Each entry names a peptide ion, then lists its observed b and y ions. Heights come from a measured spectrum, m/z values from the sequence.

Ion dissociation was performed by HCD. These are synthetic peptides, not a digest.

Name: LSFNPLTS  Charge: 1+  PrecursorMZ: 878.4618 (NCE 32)
201.123 17 b2
207.098 18 y2
320.182 7 y3
348.192 6 b3
417.234 100 y4
462.235 37 b4
531.277 16 y5
559.287 24 b5
672.372 10 b6
773.419 6 b7

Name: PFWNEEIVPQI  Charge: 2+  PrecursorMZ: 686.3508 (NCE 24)
132.102 4 y1
260.160 3 y2
357.213 100 y3
456.282 5 y4
674.293 4 b5
803.336 11 b6
916.420 26 b7
1015.488 71 b8
1240.600 3 b10

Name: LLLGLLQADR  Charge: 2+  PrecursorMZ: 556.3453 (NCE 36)
175.119 27 y1
227.175 53 b2
290.146 3 y2
340.259 2 b3
361.183 10 y3
397.281 10 b4
489.242 27 y4
510.365 1 b5
602.326 43 y5
715.410 15 y6
772.431 97 y7
885.515 100 y8
998.599 9 y9

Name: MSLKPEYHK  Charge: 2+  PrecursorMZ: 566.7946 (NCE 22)
147.113 25 y1
219.080 14 b2
284.172 8 y2
332.164 11 b3
401.216 6 y6²⁺
447.235 21 y3
457.758 22 y7²⁺
460.259 14 b4
493.742 47 b8²⁺
501.274 23 y8²⁺
576.278 1 y4
673.330 100 y5
686.354 20 b6
801.425 18 y6
849.417 14 b7
914.509 9 y7
986.476 32 b8
1001.541 11 y8

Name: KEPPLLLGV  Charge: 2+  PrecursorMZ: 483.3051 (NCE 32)
118.086 16 y1
175.108 46 y2
258.145 4 b2
288.192 10 y3
339.713 2 b6²⁺
355.198 3 b3
401.276 1 y4
452.250 3 b4
565.334 38 b5
611.413 2 y6
678.419 100 b6
708.465 12 y7
791.503 24 b7
848.524 11 b8

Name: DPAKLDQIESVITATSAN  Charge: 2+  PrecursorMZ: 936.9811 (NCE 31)
133.061 89 y1
204.098 70 y2
213.087 19 b2
284.124 25 b3
291.130 44 y3
392.178 71 y4
412.219 28 b4
463.215 33 y5
505.761 19 b9²⁺
525.303 50 b5
549.277 47 b10²⁺
564.262 31 y6
598.812 29 b11²⁺
640.330 28 b6
655.354 15 b12²⁺
677.346 26 y7
705.877 46 b13²⁺
768.389 45 b7
881.473 57 b8
1010.515 40 b9
1097.547 38 b10
1196.616 100 b11
1309.700 52 b12
1481.785 13 b14

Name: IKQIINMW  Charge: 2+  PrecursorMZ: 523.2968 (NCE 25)
205.097 100 y1
242.186 8 b2
336.138 22 y2
370.245 7 b3
450.181 9 y3
483.329 16 b4
563.265 7 y4
596.413 15 b5
710.456 15 b6
841.496 52 b7
932.502 8 y7

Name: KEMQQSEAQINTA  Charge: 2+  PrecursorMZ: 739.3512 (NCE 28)
191.103 38 y2
305.146 28 y3
389.185 6 b3
418.230 8 y4
431.192 5 b7²⁺
466.711 10 b8²⁺
517.244 11 b4
530.740 28 b9²⁺
546.288 7 y5
587.282 18 b10²⁺
645.302 14 b5
694.827 56 b12²⁺
732.334 9 b6
833.400 5 y8
861.377 35 b7
932.414 39 b8
1060.473 100 b9
1173.557 76 b10
1287.600 13 b11

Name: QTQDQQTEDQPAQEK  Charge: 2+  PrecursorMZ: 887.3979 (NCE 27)
147.113 8 y1
230.114 10 b2
276.155 19 y2
404.214 8 y3
473.199 10 b4
572.304 100 y5
601.258 9 b5
700.362 13 y6
729.316 7 b6
772.845 7 y13²⁺
815.389 16 y7
823.369 5 y14²⁺
944.432 27 y8
1045.480 50 y9
1074.433 5 b9
1173.538 23 y10
1202.492 8 b10
1301.597 15 y11
1416.624 20 y12
1498.641 7 b13
1544.682 8 y13

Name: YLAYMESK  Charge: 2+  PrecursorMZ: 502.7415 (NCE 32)
147.113 4 y1
234.145 32 y2
277.155 26 b2
348.192 8 b3
363.187 15 y3
494.228 25 y4
657.291 27 y5
728.328 100 y6
841.412 21 y7

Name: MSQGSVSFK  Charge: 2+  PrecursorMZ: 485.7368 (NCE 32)
147.113 18 y1
219.080 19 b2
294.181 17 y2
347.138 1 b3
376.701 3 y7²⁺
381.213 48 y3
420.217 3 y8²⁺
480.282 11 y4
567.314 11 y5
624.335 90 y6
752.394 34 y7
839.426 100 y8

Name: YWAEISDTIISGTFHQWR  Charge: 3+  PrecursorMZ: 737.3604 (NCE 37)
175.119 15 y1
350.150 39 b2
361.198 13 y2
421.187 10 b3
489.257 18 y3
509.746 7 y8²⁺
550.230 3 b4
566.288 4 y9²⁺
626.316 18 y4
773.384 11 y5
774.384 4 y13²⁺
874.432 9 y6
931.453 44 y7
1018.485 100 y8
1131.569 67 y9
1244.653 22 y10
1345.701 13 y11
1460.728 8 y12
1547.760 13 y13